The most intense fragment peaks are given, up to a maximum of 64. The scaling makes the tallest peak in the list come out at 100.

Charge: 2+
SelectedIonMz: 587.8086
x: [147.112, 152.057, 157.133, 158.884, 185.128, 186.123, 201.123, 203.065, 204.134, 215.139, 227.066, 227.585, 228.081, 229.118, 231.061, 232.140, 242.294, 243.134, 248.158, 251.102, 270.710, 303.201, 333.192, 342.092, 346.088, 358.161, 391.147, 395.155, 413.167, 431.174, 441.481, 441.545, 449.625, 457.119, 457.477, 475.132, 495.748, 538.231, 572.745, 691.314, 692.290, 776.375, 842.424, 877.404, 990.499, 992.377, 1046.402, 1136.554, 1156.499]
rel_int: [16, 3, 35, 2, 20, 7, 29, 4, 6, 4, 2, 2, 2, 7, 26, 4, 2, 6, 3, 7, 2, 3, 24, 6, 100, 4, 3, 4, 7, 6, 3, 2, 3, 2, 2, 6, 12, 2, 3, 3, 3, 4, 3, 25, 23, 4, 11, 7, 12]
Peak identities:
- y1+ +K, 147.112
- y2+ +W, 333.192
- y5+ +DED, 692.290
- y7+ +GK, 877.404
- y8+ +I, 990.499
- y8++, 495.748
- b2+ +AI, 185.128
- b8+, 842.424
- a2+, 157.133
Interpretation: AIIGKDEDWK
Confidence: 99%
Also possible: none found
Modified residues: none
Calculated monoisotopic mass: 1173.6030 Da
Precursor mass error: -0.3 ppm
Intensity explained: 34%
Bond coverage: 5 of 9
From protein: glutamate--tRNA ligase (ears-1, Q23315)
Residues: 632-641
Organism: Caenorhabditis elegans
Neutral mass: 1173.603 Da
Order taken from the database: A1-I2, G4-K5, D6-D8

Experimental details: Sample origin: Caenorhabditis elegans. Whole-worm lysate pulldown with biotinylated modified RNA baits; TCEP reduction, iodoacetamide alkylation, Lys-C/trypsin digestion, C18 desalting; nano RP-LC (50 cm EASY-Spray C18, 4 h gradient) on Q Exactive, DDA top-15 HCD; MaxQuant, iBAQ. Experimental condition: material: whole worm lysate, RNA bait pulldown; time: gravid adult; medium: NGM plates with E. coli HB101. Proteins were digested with trypsin. Which instrument? Q Exactive. Fragments with a clear isotope pattern were recalculated as singly charged ions.